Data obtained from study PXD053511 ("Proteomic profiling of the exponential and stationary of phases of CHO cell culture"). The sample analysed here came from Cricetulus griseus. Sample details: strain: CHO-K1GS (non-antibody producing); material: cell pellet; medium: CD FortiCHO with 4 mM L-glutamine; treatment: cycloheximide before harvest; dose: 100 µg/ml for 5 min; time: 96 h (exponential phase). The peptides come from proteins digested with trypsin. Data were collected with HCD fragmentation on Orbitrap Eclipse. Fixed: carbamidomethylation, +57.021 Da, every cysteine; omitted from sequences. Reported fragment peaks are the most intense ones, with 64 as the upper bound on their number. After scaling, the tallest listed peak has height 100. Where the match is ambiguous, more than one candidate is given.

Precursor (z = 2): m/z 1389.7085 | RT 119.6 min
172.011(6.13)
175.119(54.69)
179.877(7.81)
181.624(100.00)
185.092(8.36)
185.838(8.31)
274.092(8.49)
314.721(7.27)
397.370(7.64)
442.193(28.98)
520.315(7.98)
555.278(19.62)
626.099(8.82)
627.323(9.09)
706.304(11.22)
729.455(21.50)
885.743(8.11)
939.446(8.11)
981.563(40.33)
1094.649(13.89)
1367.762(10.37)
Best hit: [Acetyl]-AAAEGLAGDGELWQSWLPNHVVFLR
Certainty: 90%
PTMs: acetylation on the N-terminus
Monoisotopic mass: 2777.3925 Da
Backbone bonds with an ion: 7 of 24
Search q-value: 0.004
Protein match: Nuclear pore complex protein Nup88 isoform X2 (Nup88, A0A8C2QGG9)
Measured neutral mass: 2777.402 Da
Residues the ladder does not order: A1-A2, A3-G5, A7-Q14, S15-W16, P18-L24
What each peak is: 175.12 [y1+], 981.56 [y8+], 1094.65 [y9+], 1367.76 [y11+], 185.09 [b2+], 442.19 [b5+], 555.28 [b6+]